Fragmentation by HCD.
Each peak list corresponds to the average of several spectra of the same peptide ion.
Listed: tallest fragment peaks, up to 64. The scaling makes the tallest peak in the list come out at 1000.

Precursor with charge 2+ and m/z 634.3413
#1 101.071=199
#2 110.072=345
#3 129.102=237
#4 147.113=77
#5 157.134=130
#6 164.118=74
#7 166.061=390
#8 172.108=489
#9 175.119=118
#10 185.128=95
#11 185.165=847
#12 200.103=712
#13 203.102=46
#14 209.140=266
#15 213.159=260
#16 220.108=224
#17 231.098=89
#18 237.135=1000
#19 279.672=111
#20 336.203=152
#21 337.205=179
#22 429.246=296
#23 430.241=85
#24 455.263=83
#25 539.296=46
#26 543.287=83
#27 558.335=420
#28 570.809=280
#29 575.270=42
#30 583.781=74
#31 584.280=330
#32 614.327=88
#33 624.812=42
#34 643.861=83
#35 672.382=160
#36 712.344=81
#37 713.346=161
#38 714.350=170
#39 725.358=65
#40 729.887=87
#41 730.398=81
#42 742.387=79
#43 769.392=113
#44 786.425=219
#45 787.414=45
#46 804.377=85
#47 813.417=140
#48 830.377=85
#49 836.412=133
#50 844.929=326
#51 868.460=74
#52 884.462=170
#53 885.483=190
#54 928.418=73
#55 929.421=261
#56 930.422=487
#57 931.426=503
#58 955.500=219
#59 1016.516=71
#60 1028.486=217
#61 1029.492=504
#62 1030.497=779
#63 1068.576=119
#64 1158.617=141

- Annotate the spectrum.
  a1	101.071
y1-H2O	129.102
y1	147.113
a2	172.108
b2	200.103
y4	429.246
y4 isotope	430.241
b5	455.263
y5	543.287
y6	614.327
y7-NH3	725.358
y7	742.387
y8	813.417
y9	884.462
y10	955.500
y11	1068.576

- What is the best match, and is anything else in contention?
  [+57.0215]-AAIAAAQANPNAK
Est. probability: 99%
Alternative assignments: -

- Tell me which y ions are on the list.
  y1, y4, y5, y6, y7, y8, y9, y10 and y11.

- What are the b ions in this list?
  b2 and b5.

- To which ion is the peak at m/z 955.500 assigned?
  At m/z 955.500: y10, corresponding to the last 10 residues (AAAQANPNAK), charge 1+.